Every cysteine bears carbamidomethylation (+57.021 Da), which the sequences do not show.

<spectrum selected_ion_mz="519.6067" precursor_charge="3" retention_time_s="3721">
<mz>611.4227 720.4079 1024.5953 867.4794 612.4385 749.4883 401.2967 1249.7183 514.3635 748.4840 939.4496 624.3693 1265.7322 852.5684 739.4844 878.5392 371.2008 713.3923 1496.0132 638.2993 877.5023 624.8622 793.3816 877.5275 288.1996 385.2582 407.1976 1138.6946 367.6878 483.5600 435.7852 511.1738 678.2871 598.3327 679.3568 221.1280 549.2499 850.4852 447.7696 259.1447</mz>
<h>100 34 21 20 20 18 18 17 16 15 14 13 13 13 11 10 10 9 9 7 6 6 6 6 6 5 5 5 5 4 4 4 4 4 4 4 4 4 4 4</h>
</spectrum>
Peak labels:
y2 +LR 288.20
y4 +LL 514.36
y5 +P 611.42
y6 +H 748.48
y7 +E 877.53
y8 +F 1024.60
y10 +QI 1265.73
y11²⁺ +C 713.39
y10-H2O²⁺ 624.37
y10-NH3²⁺ 624.86
internal-CQIF 549.25
Putative peptide: MCQIFEHPLLLR - 0.99
Theoretical neutral mass: 1555.8003 Da
Error: -1.3 ppm
Precursor neutral mass: 1555.798 Da
Order not fixed by the main ion series: Q3-I4, L11-R12

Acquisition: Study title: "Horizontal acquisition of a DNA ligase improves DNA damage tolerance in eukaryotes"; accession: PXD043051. Taxon: Adineta vaga. Experimental condition: material: whole animal soluble protein extract. The enzyme used for digestion was trypsin. Instrument: timsTOF Pro.